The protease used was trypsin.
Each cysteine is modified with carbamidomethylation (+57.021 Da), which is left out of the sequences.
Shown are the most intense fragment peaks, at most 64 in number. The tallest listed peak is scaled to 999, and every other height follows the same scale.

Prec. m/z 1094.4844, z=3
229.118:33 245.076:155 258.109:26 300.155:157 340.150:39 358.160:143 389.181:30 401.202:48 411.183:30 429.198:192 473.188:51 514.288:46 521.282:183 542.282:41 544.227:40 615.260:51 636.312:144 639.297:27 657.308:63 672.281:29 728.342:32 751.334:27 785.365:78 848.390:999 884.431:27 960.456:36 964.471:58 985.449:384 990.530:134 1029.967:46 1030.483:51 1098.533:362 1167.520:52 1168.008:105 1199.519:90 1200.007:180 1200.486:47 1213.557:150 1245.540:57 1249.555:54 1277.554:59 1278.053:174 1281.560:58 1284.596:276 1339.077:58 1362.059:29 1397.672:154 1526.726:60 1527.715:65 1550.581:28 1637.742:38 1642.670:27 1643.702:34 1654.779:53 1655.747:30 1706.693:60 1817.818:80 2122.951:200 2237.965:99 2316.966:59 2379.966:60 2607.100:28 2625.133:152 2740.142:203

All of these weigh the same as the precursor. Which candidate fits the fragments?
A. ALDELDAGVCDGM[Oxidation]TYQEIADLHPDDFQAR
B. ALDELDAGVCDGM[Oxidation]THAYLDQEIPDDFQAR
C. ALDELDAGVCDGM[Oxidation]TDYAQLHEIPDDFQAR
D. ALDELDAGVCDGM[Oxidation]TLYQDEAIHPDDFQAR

A
Count the b and y ions that match: 24 for A, 18 for B, 18 for C and 20 for D.

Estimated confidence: 99%
Peak annotations:
  848.390 y7
  985.449 y8
  1098.533 y9
  1284.596 y11
  2740.142 y24
  2122.951 y18
  429.198 b4
  521.282 y4
  1278.053 y22(2+) iso1
  300.155 b3
  245.076 internal-DE
  1397.672 y12
  2625.133 y23
  1213.557 y10
  636.312 y5
  358.160 internal-LDE
  2237.965 y19
  1199.519 y20(2+)
  785.365 b8
  657.308 b6
  1526.726 y13
  2379.966 y20-H2O
  1277.554 y22(2+)
  1654.779 y14
  473.188 internal-DELD
  401.202 a4
  514.288 a5
  542.282 b5
  340.150 internal-LDE-H2O
  1637.742 y14-NH3
  229.118 internal-LD
  728.342 b7
  411.183 b4-H2O
  1362.059 y24-NH3(2+)
  2607.100 y23-H2O
  884.431 b9
  639.297 b6-H2O
  751.334 y6
  258.109 internal-QE